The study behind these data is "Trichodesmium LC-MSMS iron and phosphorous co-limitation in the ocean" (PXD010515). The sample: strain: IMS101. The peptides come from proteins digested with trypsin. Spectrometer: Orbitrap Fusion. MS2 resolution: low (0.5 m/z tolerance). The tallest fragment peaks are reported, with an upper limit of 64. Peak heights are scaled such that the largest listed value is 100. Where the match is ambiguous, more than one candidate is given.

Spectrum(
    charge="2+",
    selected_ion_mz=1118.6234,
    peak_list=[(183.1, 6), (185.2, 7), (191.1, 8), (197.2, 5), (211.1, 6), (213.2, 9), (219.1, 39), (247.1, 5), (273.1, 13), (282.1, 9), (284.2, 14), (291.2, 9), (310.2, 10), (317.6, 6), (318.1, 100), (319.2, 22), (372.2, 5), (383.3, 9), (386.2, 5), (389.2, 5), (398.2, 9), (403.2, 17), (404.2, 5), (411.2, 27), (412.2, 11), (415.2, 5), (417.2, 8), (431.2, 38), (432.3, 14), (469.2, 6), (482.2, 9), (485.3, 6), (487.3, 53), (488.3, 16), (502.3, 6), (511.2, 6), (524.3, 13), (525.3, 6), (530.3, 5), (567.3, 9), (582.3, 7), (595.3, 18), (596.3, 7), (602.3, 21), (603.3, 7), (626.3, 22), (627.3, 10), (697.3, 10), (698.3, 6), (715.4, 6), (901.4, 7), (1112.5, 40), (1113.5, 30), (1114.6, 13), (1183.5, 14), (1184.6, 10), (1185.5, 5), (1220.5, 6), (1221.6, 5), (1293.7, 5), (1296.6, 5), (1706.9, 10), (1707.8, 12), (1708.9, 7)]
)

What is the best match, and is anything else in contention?
AFVLVPLAEIAPNWIDPVSGK
Certainty: very strong, 99%

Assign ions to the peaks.
291.2 -> y3; 487.3 -> y5; 602.3 -> y6; 715.4 -> y7; 901.4 -> y8; 1112.5 -> y10; 1183.5 -> y11; 1296.6 -> y12; 1706.9 -> y16; 219.1 -> b2; 318.1 -> b3; 431.2 -> b4; 530.3 -> b5; 273.1 -> y3-H2O; 372.2 -> y4-H2O; 469.2 -> y5-H2O; 697.3 -> y7-H2O; 191.1 -> a2; 403.2 -> a4; 502.3 -> a5; 432.3 -> b4 M+1; 488.3 -> y5 M+1; 603.3 -> y6 M+1; 1113.5 -> y10 M+1; 1184.6 -> y11 M+1; 1707.8 -> y16 M+1

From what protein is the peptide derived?
2-amino-4-hydroxy-6-hydroxymethyldihydropteridine diphosphokinase (Tery_0688, Q118E9), residues 134 to 154.

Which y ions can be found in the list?
y3, y5, y6, y7, y8, y10, y11, y12 and y16.

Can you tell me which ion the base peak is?
At m/z 318.1 the ion is b3, which denotes the first 3 residues (AFV), charge 1+.

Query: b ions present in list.
b2, b3, b4 and b5.